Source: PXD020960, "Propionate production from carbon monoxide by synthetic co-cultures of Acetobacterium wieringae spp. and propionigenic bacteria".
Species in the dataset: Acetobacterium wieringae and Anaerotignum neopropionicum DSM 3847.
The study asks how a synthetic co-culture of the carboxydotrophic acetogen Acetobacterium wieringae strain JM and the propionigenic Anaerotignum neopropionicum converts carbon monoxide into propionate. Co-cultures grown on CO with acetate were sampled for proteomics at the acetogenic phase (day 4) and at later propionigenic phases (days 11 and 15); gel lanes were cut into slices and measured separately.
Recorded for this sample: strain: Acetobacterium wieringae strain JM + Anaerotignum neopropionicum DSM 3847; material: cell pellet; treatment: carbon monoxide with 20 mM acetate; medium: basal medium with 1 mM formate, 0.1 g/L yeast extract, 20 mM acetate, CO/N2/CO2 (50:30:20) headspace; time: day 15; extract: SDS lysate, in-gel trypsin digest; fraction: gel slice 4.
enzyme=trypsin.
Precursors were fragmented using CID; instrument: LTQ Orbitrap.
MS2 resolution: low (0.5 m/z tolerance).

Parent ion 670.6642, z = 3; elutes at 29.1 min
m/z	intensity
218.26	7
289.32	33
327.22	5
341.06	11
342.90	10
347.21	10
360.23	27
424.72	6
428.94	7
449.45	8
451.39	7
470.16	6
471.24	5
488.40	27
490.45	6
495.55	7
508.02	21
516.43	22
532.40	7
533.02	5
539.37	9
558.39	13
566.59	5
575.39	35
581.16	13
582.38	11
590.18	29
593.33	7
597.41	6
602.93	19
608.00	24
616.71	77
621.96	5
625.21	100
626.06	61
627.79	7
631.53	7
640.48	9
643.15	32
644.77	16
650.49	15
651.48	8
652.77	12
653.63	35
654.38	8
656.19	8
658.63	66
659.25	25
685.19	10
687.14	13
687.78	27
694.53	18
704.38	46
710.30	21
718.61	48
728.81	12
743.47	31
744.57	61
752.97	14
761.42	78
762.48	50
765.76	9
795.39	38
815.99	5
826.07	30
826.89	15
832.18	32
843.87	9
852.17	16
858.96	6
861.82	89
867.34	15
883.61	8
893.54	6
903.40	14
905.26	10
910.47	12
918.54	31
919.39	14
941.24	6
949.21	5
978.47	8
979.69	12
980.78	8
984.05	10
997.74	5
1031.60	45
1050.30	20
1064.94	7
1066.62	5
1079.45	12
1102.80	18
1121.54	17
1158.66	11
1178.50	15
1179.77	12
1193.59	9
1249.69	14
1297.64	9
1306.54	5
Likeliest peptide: KTLNNLM[Oxidation]EAFAGESQANR, firm
Modifications: oxidation on M7
Elemental formula: C83H136N26O30S
Theoretical neutral mass: 2008.9636 Da
Explained intensity: 38%
Bond coverage: 9 of 17
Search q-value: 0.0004
Neutral mass: 2008.971 Da
Termini: one end was not made by the enzyme
Order not fixed by the main ion series: K1-L6, M7-A9, F10-A11
What each peak is: 289.32 = y(2) | 342.90 = b(6)(2+) | 360.23 = y(3) | 488.40 = y(4) | 490.45 = y(9)(2+) | 516.43 = b(9)(2+) | 575.39 = y(5) | 590.18 = b(10)(2+) or y(11)(2+) | 625.21 = b(11)(2+) | 704.38 = y(6) | 718.61 = b(13)(2+) | 752.97 = b(14)-H2O(2+) | 761.42 = y(7) | 762.48 = y(7) M+1 | 826.07 = b(15)(2+) | 861.82 = b(16)(2+) | 918.54 = b(17)(2+) | 1031.60 = b(9) | 1249.69 = b(11)